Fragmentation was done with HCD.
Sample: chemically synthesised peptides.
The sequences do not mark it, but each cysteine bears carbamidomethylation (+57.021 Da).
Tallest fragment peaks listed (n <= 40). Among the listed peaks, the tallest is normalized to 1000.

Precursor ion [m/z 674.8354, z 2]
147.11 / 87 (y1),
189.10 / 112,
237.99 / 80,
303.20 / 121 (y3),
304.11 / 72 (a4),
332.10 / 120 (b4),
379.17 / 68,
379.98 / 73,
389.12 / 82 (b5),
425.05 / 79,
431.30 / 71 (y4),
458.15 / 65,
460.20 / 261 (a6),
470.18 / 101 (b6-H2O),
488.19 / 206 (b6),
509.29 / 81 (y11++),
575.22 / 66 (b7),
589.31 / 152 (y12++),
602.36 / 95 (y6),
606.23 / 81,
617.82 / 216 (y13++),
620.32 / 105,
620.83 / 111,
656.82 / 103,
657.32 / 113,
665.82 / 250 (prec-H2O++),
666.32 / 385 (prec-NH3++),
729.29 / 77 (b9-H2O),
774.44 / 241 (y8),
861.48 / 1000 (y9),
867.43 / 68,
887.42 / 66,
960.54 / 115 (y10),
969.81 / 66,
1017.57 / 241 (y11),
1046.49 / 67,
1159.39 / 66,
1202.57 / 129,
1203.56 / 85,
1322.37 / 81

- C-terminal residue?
  That is lysine (K).

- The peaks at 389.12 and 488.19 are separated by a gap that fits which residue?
  The distance between the peaks is 99.07, which fits the residue mass of valine (V), 99.07.

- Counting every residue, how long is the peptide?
  Residue count: 15.

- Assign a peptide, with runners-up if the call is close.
  GGGCGVSTANGKGVK
Chance of being right: 99%

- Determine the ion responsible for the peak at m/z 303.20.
  m/z 303.20 represents y3, namely the last 3 residues (GVK), charge 1+.